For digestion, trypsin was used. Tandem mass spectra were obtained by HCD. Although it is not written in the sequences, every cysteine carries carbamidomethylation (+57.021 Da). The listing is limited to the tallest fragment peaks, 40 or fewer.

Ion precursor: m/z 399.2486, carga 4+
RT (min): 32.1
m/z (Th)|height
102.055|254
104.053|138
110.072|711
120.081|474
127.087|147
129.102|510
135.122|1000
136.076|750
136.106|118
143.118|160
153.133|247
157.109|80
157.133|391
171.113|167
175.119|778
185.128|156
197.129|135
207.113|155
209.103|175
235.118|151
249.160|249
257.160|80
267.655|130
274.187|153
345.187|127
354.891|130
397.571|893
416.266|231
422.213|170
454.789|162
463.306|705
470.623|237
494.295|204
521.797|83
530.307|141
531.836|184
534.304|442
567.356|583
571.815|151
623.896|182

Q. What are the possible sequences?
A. LAYIAHPKLGKRAR
Match confidence: confident, 99%
Other contenders: none found

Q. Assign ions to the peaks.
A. {"y1": 175.12, "immonium Y": 136.08, "immonium H": 110.07, "y8++": 463.31, "y10++": 567.36, "a2": 157.13, "y12+++": 470.62, "y11+++": 416.27, "y13+++": 494.30, "y9++": 531.84, "y11++": 623.90, "internal AH": 209.10, "internal LG": 171.11, "y8-NH3++": 454.79, "internal LG-CO": 143.12, "b2": 185.13, "internal HP": 235.12, "y9+++": 354.89, "y1-H2O": 157.11}